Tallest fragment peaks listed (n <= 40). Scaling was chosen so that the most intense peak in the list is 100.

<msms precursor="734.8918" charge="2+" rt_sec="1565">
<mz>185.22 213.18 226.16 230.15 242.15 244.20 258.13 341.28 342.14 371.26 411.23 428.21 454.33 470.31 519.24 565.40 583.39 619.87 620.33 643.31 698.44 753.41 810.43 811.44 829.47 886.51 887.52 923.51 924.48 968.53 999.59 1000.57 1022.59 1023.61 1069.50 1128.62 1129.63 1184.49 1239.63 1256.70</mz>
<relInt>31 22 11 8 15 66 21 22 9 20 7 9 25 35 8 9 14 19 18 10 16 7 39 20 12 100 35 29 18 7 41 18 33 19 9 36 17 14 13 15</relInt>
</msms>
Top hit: VLQEIGMDEPIPK
Match confidence: very high, 99%
Mods: none
Elemental formula: C65H109N15O21S
Calculated monoisotopic mass: 1467.7643 Da
Error: +3.2 ppm
Share of listed intensity explained: 64%
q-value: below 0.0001
Observed mass: 1467.769 Da
Assignments: 244.20: y2 | 454.33: y4 | 698.44: y6 | 829.47: y7 | 886.51: y8 | 999.59: y9 | 1128.62: y10 | 1256.70: y11 | 213.18: b2 | 341.28: b3 | 470.31: b4 | 226.16: y2-H2O | 1239.63: y11-NH3 | 619.87: y11-H2O²⁺ | 753.41: b7-H2O | 185.22: a2 | 565.40: b5-H2O or y5-H2O | 583.39: y5 or b5 | 887.52: y8 iso1 | 1000.57: y9 iso1 | 1129.63: y10 iso1

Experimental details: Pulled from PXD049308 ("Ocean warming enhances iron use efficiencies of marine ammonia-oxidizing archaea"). Species: Nitrosopumilus maritimus SCM1. Experimental condition: strain: SCM1; material: whole cells; medium: trace metal clean medium with 1 mM ammonia. The peptides result from digestion with trypsin. Instrument = Orbitrap Fusion. The fragment scans are low resolution (about ±0.5 m/z).